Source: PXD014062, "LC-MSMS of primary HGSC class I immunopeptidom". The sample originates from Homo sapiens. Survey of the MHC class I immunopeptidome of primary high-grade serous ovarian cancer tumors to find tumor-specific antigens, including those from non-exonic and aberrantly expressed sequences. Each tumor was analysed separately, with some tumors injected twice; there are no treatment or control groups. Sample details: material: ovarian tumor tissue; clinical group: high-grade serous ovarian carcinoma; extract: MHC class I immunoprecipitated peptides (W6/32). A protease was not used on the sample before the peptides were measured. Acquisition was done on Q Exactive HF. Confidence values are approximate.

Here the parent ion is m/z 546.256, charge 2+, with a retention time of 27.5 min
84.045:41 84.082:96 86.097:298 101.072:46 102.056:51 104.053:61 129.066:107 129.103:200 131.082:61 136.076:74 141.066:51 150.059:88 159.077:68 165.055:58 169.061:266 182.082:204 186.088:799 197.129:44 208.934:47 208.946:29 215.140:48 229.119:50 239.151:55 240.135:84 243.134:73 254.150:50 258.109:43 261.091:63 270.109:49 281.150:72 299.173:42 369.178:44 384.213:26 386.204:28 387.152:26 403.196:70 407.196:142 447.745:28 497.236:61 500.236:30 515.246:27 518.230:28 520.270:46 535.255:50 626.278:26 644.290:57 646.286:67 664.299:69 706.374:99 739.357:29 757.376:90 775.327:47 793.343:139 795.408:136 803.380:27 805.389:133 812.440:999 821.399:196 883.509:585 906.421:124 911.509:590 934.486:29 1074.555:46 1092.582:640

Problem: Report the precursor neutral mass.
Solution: Result 1090.497 Da; calc: (m/z − 1.00728) × 2.

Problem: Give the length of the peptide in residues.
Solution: Peptide length = 9 residues.

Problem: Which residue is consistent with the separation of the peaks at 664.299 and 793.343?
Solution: A residue mass of 129.043, that of glutamate (E), matches the observed gap of 129.044.

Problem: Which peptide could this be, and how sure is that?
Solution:
1. GQIEEQKEM 99%

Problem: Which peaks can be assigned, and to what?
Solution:
| m/z | ion |
|---|---|
| 150.06 | y1 |
| 407.20 | y3 |
| 535.26 | y4 |
| 664.30 | y5 |
| 793.34 | y6 |
| 906.42 | y7 |
| 186.09 | b2 |
| 299.17 | b3 |
| 261.09 | y2-H2O |
| 518.23 | y4-NH3 |
| 646.29 | y5-H2O |
| 775.33 | y6-H2O |
| 169.06 | b2-NH3 |
| 795.41 | b7-H2O |
| 386.20 | internal-EQK |
| 387.15 | internal-EEQ |
| 500.24 | internal-QIEE |
| 515.25 | internal-EEQK |
| 84.05 | imm(E-H2O) |
| 84.08 | imm(K-NH3) |
| 86.10 | imm(L/I) |
| 101.07 | imm(Q) |
| 102.06 | imm(E) |
| 104.05 | imm(M) |

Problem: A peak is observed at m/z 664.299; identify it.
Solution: m/z 664.299 = y5; the last 5 residues (EQKEM), charge 1+.

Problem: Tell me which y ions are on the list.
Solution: y1, y3, y4, y5, y6 and y7.

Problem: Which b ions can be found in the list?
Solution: b2 and b3.